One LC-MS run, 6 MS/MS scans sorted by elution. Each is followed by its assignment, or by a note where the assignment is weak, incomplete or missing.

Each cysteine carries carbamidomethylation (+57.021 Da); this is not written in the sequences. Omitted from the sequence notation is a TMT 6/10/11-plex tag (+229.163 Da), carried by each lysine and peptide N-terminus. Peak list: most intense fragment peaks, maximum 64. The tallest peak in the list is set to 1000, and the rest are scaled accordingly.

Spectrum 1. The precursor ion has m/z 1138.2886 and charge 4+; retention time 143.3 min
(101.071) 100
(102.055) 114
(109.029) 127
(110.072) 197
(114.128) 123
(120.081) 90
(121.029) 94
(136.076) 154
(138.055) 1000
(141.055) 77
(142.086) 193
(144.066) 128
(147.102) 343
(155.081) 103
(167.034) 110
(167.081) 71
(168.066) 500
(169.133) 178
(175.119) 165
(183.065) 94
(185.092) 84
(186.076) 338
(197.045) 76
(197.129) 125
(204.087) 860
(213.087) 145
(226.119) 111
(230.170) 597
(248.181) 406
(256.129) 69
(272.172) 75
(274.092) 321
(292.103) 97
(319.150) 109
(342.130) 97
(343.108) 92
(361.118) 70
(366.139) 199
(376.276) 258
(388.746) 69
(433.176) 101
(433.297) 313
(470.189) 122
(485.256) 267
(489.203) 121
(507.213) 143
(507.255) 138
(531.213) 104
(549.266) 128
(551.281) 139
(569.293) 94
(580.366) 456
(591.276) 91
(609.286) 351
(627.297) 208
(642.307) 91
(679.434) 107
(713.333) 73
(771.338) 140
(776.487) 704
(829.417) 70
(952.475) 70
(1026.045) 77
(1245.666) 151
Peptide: EGS(ph)PLKEESLAREDS(ph)PLGS(ph)PGSQPGTPDEQPVFGK, probability 0.20; else EGS(ph)PLKEESLAREDS(ph)PLGSPGSQPGT(ph)PDEQPVFGK, probability 0.05; else EGS(ph)PLKEES(ph)LAREDS(ph)PLGSPGSQPGTPDEQPVFGK, probability 0.05; else EGS(ph)PLKEESLAREDSPLGS(ph)PGSQPGT(ph)PDEQPVFGK, probability 0.05
The peaks do not settle the modification site.
Fragment assignments (top candidate):
(101.071) 100 = immonium Q
(102.055) 114 = immonium E
(109.029) 127 = none
(110.072) 197 = none
(114.128) 123 = none
(120.081) 90 = immonium F
(121.029) 94 = none
(136.076) 154 = none
(138.055) 1000 = none
(141.055) 77 = none
(142.086) 193 = none
(144.066) 128 = none
(147.102) 343 = none
(155.081) 103 = none
(167.034) 110 = none
(167.081) 71 = none
(168.066) 500 = none
(169.133) 178 = none
(175.119) 165 = none
(183.065) 94 = none
(185.092) 84 = none
(186.076) 338 = none
(197.045) 76 = none
(197.129) 125 = none
(204.087) 860 = none
(213.087) 145 = none
(226.119) 111 = none
(230.170) 597 = intact tag
(248.181) 406 = none
(256.129) 69 = none
(272.172) 75 = none
(274.092) 321 = none
(292.103) 97 = none
(319.150) 109 = none
(342.130) 97 = none
(343.108) 92 = none
(361.118) 70 = none
(366.139) 199 = none
(376.276) 258 = y1
(388.746) 69 = y5(2+)
(433.176) 101 = none
(433.297) 313 = y2
(470.189) 122 = none
(485.256) 267 = b3-H3PO4
(489.203) 121 = none
(507.213) 143 = none
(507.255) 138 = none
(531.213) 104 = none
(549.266) 128 = none
(551.281) 139 = none
(569.293) 94 = none
(580.366) 456 = y3
(591.276) 91 = none
(609.286) 351 = none
(627.297) 208 = none
(642.307) 91 = none
(679.434) 107 = y4
(713.333) 73 = none
(771.338) 140 = none
(776.487) 704 = y5
(829.417) 70 = none
(952.475) 70 = none
(1026.045) 77 = none
(1245.666) 151 = y9

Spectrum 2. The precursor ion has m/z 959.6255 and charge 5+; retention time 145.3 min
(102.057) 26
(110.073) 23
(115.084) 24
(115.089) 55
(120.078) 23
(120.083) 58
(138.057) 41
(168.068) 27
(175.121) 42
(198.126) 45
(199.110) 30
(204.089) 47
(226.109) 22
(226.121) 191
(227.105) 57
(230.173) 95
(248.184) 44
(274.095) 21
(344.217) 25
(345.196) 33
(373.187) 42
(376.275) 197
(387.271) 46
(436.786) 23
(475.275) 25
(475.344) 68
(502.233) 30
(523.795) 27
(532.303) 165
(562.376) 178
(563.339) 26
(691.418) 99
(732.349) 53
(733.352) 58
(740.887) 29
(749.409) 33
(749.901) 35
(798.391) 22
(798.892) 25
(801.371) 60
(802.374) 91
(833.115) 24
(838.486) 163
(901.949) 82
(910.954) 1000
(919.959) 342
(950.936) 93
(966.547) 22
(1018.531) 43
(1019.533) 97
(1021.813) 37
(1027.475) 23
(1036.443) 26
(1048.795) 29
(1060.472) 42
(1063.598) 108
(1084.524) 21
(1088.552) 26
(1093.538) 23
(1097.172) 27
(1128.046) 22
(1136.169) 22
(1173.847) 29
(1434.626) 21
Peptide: DLKGPSS(ph)QEDESGGLEDS(ph)PDRGACST(ph)PEMPQFESVK, probability 0.20; else DLKGPS(ph)SQEDESGGLEDS(ph)PDRGACST(ph)PEMPQFESVK, probability 0.15; else DLKGPSS(ph)QEDES(ph)GGLEDS(ph)PDRGACSTPEMPQFESVK, probability 0.10; else DLKGPSS(ph)QEDESGGLEDS(ph)PDRGACS(ph)TPEMPQFESVK, probability 0.10
The peaks do not settle the modification site.
Fragment assignments (top candidate):
(102.057) 26 = none
(110.073) 23 = none
(115.084) 24 = none
(115.089) 55 = none
(120.078) 23 = none
(120.083) 58 = immonium F
(138.057) 41 = none
(168.068) 27 = none
(175.121) 42 = none
(198.126) 45 = none
(199.110) 30 = none
(204.089) 47 = none
(226.109) 22 = none
(226.121) 191 = none
(227.105) 57 = none
(230.173) 95 = none
(248.184) 44 = none
(274.095) 21 = none
(344.217) 25 = none
(345.196) 33 = b1
(373.187) 42 = internal PQF
(376.275) 197 = y1
(387.271) 46 = none
(436.786) 23 = b4(2+)
(475.275) 25 = none
(475.344) 68 = y2
(502.233) 30 = internal PQFE
(523.795) 27 = y7-NH3(2+)
(532.303) 165 = y7(2+)
(562.376) 178 = y3
(563.339) 26 = b7-H3PO4(2+)
(691.418) 99 = y4
(732.349) 53 = none
(733.352) 58 = none
(740.887) 29 = none
(749.409) 33 = none
(749.901) 35 = none
(798.391) 22 = b10(2+)
(798.892) 25 = b10(2+) 13C
(801.371) 60 = y11(2+)
(802.374) 91 = none
(833.115) 24 = none
(838.486) 163 = y5
(901.949) 82 = none
(910.954) 1000 = none
(919.959) 342 = none
(950.936) 93 = none
(966.547) 22 = y6
(1018.531) 43 = none
(1019.533) 97 = none
(1021.813) 37 = none
(1027.475) 23 = none
(1036.443) 26 = none
(1048.795) 29 = none
(1060.472) 42 = none
(1063.598) 108 = y7
(1084.524) 21 = none
(1088.552) 26 = none
(1093.538) 23 = none
(1097.172) 27 = none
(1128.046) 22 = none
(1136.169) 22 = none
(1173.847) 29 = none
(1434.626) 21 = none

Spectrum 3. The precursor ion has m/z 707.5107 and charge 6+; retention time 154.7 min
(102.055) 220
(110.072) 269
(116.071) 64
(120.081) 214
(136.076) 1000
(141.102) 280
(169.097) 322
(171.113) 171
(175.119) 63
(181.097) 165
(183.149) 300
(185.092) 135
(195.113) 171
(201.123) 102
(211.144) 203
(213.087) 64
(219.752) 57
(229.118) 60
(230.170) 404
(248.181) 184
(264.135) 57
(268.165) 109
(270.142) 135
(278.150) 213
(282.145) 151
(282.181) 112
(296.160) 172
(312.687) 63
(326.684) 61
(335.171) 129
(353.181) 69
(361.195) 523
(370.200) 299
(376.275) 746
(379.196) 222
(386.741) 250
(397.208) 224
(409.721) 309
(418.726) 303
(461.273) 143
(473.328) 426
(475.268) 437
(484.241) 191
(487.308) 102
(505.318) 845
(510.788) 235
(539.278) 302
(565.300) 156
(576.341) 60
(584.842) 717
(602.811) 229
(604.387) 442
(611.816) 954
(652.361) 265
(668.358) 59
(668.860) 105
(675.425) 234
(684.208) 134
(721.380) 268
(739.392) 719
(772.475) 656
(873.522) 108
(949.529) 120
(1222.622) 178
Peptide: no reliable match

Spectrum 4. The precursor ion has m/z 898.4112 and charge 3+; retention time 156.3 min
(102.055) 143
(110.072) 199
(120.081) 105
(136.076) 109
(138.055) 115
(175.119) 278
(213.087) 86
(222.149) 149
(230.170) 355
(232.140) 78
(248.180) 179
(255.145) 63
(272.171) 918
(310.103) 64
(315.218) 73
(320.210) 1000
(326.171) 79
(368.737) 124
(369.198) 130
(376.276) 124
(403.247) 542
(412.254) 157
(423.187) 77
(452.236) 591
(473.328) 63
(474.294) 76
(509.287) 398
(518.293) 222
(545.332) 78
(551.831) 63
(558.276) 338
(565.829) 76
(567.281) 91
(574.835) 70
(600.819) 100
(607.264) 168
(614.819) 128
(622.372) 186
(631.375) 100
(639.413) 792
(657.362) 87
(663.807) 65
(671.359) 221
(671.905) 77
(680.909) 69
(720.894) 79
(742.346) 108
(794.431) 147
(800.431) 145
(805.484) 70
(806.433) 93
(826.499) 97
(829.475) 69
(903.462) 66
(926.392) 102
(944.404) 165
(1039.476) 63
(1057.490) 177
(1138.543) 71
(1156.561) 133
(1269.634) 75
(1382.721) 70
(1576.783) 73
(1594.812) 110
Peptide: GRLT(ph)PS(ph)PDIIVLSDNEASS(ph)PR, probability 0.90; else GRLT(ph)PS(ph)PDIIVLSDNEAS(ph)SPR, probability 0.05
The peaks do not settle the modification site.
Elemental formula: C102[13C]4H181N29[15N]O45P3 | Bond coverage: 6 of 20 | From protein: Transcriptional repressor p66-beta (Gatad2b, Q8VHR5) | Residues: 118-138
Fragment assignments (top candidate):
(102.055) 143 = immonium E
(110.072) 199 = none
(120.081) 105 = none
(136.076) 109 = none
(138.055) 115 = none
(175.119) 278 = y1
(213.087) 86 = internal PD
(222.149) 149 = b2(2+)
(230.170) 355 = intact tag
(232.140) 78 = none
(248.180) 179 = none
(255.145) 63 = y2-NH3
(272.171) 918 = y2
(310.103) 64 = none
(315.218) 73 = none
(320.210) 1000 = b4-H3PO4(2+)
(326.171) 79 = internal PDI
(368.737) 124 = b5-H3PO4(2+)
(369.198) 130 = b4(2+)
(376.276) 124 = none
(403.247) 542 = none
(412.254) 157 = none
(423.187) 77 = none
(452.236) 591 = b6-H3PO4(2+)
(473.328) 63 = none
(474.294) 76 = none
(509.287) 398 = none
(518.293) 222 = none
(545.332) 78 = none
(551.831) 63 = none
(558.276) 338 = b8-H3PO4(2+)
(565.829) 76 = none
(567.281) 91 = none
(574.835) 70 = none
(600.819) 100 = none
(607.264) 168 = b8(2+)
(614.819) 128 = b9-H3PO4(2+)
(622.372) 186 = none
(631.375) 100 = none
(639.413) 792 = b4-H3PO4
(657.362) 87 = none
(663.807) 65 = b9(2+)
(671.359) 221 = b10-H3PO4(2+)
(671.905) 77 = none
(680.909) 69 = none
(720.894) 79 = b11-H3PO4(2+)
(742.346) 108 = y7-H3PO4
(794.431) 147 = none
(800.431) 145 = none
(805.484) 70 = none
(806.433) 93 = none
(826.499) 97 = none
(829.475) 69 = none
(903.462) 66 = b6-H3PO4
(926.392) 102 = none
(944.404) 165 = y9-H3PO4
(1039.476) 63 = none
(1057.490) 177 = y10-H3PO4
(1138.543) 71 = none
(1156.561) 133 = y11-H3PO4
(1269.634) 75 = y12-H3PO4
(1382.721) 70 = y13-H3PO4
(1576.783) 73 = none
(1594.812) 110 = y15-H3PO4

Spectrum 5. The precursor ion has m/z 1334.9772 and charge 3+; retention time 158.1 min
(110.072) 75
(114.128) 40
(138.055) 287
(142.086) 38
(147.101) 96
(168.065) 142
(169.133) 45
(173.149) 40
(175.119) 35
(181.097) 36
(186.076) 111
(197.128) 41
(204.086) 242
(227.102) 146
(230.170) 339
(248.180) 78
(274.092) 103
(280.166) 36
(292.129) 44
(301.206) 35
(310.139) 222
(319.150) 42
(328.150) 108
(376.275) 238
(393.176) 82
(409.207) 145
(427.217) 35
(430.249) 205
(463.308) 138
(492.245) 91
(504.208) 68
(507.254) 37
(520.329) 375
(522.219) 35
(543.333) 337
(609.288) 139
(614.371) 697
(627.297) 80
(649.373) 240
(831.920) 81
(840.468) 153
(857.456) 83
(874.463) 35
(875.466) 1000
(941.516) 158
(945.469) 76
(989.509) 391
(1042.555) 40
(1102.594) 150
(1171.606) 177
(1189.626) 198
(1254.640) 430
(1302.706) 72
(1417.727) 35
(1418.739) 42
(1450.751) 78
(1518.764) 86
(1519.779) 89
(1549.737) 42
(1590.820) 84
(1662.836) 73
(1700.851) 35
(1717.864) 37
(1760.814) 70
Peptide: AELAPETTET(ph)PVET(ph)PETVQATDLSLNPEEGSK isolated at M+1, probability 0.90; else AELAPETTET(ph)PVETPET(ph)VQATDLSLNPEEGSK isolated at M+1, probability 0.05
The peaks do not settle the modification site.
Elemental formula: C159[13C]8H273N37[15N]2O69P2 | Bond coverage: 19 of 31 | From protein: Proline-rich transmembrane protein 2 (Prrt2, E9PUL5) | Residues: 65-96
Fragment assignments (top candidate):
(110.072) 75 = none
(114.128) 40 = none
(138.055) 287 = none
(142.086) 38 = none
(147.101) 96 = none
(168.065) 142 = none
(169.133) 45 = internal PV-CO
(173.149) 40 = none
(175.119) 35 = none
(181.097) 36 = none
(186.076) 111 = none
(197.128) 41 = internal PV
(204.086) 242 = none
(227.102) 146 = internal PE
(230.170) 339 = intact tag
(248.180) 78 = none
(274.092) 103 = none
(280.166) 36 = none
(292.129) 44 = none
(301.206) 35 = b1
(310.139) 222 = internal PET-H2O
(319.150) 42 = none
(328.150) 108 = internal PET
(376.275) 238 = y1
(393.176) 82 = none
(409.207) 145 = none
(427.217) 35 = internal PETV
(430.249) 205 = b2
(463.308) 138 = y2
(492.245) 91 = none
(504.208) 68 = none
(507.254) 37 = none
(520.329) 375 = y3
(522.219) 35 = none
(543.333) 337 = b3
(609.288) 139 = none
(614.371) 697 = b4
(627.297) 80 = none
(649.373) 240 = y4
(831.920) 81 = none
(840.468) 153 = b6
(857.456) 83 = y6-H2O
(874.463) 35 = none
(875.466) 1000 = y6
(941.516) 158 = b7
(945.469) 76 = none
(989.509) 391 = y7
(1042.555) 40 = b8
(1102.594) 150 = y8
(1171.606) 177 = b9
(1189.626) 198 = y9
(1254.640) 430 = b10-H3PO4
(1302.706) 72 = y10
(1417.727) 35 = y11
(1418.739) 42 = y11 13C
(1450.751) 78 = b12-H3PO4
(1518.764) 86 = none
(1519.779) 89 = none
(1549.737) 42 = none
(1590.820) 84 = none
(1662.836) 73 = none
(1700.851) 35 = y14-NH3
(1717.864) 37 = y14
(1760.814) 70 = b14-H3PO4

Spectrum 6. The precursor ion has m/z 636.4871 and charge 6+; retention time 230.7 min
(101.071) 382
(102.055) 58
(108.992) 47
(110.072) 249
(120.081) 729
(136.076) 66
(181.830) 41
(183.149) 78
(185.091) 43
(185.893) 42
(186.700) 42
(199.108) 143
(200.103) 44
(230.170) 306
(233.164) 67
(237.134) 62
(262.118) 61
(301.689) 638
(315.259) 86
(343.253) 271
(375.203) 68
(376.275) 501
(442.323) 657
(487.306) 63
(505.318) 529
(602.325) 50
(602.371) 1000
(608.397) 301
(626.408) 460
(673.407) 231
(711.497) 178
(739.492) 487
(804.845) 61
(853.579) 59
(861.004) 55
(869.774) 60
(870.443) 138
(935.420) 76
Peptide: IVPSLLFNLQHVEEAES(ph)RS(ph)PS(ph)PLQAPEK, probability 0.45
Fragment assignments:
(101.071) 382 = immonium Q
(102.055) 58 = immonium E
(108.992) 47 = none
(110.072) 249 = immonium H
(120.081) 729 = immonium F
(136.076) 66 = none
(181.830) 41 = none
(183.149) 78 = none
(185.091) 43 = internal PS
(185.893) 42 = none
(186.700) 42 = none
(199.108) 143 = none
(200.103) 44 = internal QA
(230.170) 306 = intact tag
(233.164) 67 = none
(237.134) 62 = internal HV
(262.118) 61 = internal FN
(301.689) 638 = y3(2+)
(315.259) 86 = a1
(343.253) 271 = b1
(375.203) 68 = internal LFN
(376.275) 501 = y1
(442.323) 657 = b2
(487.306) 63 = y2-H2O
(505.318) 529 = y2
(602.325) 50 = none
(602.371) 1000 = y3
(608.397) 301 = b4-H2O
(626.408) 460 = b4
(673.407) 231 = y4
(711.497) 178 = a5
(739.492) 487 = b5
(804.845) 61 = none
(853.579) 59 = none
(861.004) 55 = none
(869.774) 60 = none
(870.443) 138 = none
(935.420) 76 = none

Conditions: Species of origin: Mus musculus. Experimental condition: method: TMT labelled, phosphopeptide enrichment, LC-MS/MS. The digesting enzyme was trypsin. These are HCD spectra.